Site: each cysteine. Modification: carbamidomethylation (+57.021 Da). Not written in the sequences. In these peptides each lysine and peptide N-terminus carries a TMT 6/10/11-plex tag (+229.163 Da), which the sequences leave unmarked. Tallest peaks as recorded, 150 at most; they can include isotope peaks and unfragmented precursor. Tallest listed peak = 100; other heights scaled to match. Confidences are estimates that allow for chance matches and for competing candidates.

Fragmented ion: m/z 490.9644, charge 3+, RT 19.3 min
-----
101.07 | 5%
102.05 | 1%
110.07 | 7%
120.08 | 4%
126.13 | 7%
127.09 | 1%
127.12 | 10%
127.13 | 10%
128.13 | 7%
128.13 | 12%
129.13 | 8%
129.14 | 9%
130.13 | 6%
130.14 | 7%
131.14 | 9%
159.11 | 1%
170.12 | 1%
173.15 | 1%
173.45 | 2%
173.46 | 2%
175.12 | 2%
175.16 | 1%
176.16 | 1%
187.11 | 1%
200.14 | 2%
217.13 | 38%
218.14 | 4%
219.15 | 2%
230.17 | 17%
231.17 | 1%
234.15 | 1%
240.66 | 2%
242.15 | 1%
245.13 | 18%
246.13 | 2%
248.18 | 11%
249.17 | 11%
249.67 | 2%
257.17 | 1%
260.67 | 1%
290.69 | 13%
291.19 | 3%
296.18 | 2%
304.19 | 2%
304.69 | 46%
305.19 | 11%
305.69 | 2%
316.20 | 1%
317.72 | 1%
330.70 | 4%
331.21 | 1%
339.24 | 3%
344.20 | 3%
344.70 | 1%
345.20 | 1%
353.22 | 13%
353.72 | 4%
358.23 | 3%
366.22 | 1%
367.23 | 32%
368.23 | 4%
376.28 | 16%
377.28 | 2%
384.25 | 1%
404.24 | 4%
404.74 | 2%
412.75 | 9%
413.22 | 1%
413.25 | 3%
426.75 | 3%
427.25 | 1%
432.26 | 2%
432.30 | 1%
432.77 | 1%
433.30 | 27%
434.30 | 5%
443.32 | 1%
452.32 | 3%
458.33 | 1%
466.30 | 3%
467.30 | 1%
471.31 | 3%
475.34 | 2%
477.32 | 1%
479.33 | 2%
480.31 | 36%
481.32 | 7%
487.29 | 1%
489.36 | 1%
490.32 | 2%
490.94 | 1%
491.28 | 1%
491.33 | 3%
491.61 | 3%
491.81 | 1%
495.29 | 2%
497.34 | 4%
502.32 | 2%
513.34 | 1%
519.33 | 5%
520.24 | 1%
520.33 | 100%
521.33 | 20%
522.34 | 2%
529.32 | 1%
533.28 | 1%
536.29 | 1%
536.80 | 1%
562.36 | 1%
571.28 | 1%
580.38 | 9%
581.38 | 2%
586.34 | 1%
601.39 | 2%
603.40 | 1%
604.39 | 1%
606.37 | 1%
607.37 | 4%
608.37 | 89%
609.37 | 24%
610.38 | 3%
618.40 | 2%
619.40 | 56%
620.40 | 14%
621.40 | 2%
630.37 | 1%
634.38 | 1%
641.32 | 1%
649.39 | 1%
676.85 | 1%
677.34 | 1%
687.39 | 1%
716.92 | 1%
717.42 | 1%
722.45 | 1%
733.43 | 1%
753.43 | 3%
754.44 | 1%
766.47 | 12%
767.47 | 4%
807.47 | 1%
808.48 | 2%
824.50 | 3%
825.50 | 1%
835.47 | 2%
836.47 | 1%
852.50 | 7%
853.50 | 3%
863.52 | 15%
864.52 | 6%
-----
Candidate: HLQPFVSGK
Confidence: 0.99
Calculated monoisotopic mass: 1469.8760 Da | Error: -3.2 ppm | Matched intensity: 83% | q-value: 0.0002 | Source protein: Fibrous sheath-interacting protein 2 (FSIP2, Q5CZC0) | Residues: 4588-4596 | Protein's organism: Homo sapiens | Neutral mass: 1469.871 Da
Peak labels: Q immonium (101.07); H immonium (110.07); F immonium (120.08); reporter ion (126.13); reporter ion (127.12); reporter ion (127.13); reporter ion (128.13); reporter ion (128.13); reporter ion (129.13); reporter ion (129.14); reporter ion (130.13); reporter ion (130.14); reporter ion (131.14); int(VS-CO) (159.11); int(VS) (187.11); int(PF-CO) (217.13); int(PF-CO) M+1 (218.14); intact tag (230.17); intact tag M+1 (231.17); b2^2 (240.66); int(LQ) (242.15); int(PF) (245.13); int(PF) M+1 (246.13); y3^2 (260.67); b3-NH3^2 (296.18); b3^2 (304.69); b3^2 M+1 (305.19); b3^2 M+2 (305.69); a1 (339.24); int(PFV) (344.20); b4-NH3^2 (344.70); int(PFV) M+1 (345.20); b4^2 (353.22); b4^2 M+1 (353.72); b1 (367.23); b1 M+1 (368.23); y1 (376.28); y1 M+1 (377.28); b5^2 (426.75); b5^2 M+1 (427.25); y6^2 (432.26); y6^2 M+1 (432.77); y2 (433.30); y2 M+1 (434.30); a2 (452.32); b2 (480.31); b2 M+1 (481.32); y7-H2O^2 (487.29); y3-H2O (502.32); y3 (520.33); y3 M+1 (521.33); y3 M+2 (522.34); a3 (580.38); a3 M+1 (581.38); y4-H2O (601.39); b3 (608.37); b3 M+1 (609.37); b3 M+2 (610.38); y4 (619.40); y4 M+1 (620.40); y4 M+2 (621.40); y5 (766.47); y5 M+1 (767.47); a5 (824.50); a5 M+1 (825.50); b5-NH3 (835.47); b5-NH3 M+1 (836.47); b5 (852.50); b5 M+1 (853.50); y6 (863.52); y6 M+1 (864.52)

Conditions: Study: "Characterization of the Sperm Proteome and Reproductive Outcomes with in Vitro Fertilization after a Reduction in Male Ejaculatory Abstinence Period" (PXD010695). Source organism: Homo sapiens. Experimental condition: material: sperm from semen; clinical group: normal. Cleaved with trypsin. Instrument: Orbitrap Fusion; fragmentation: HCD.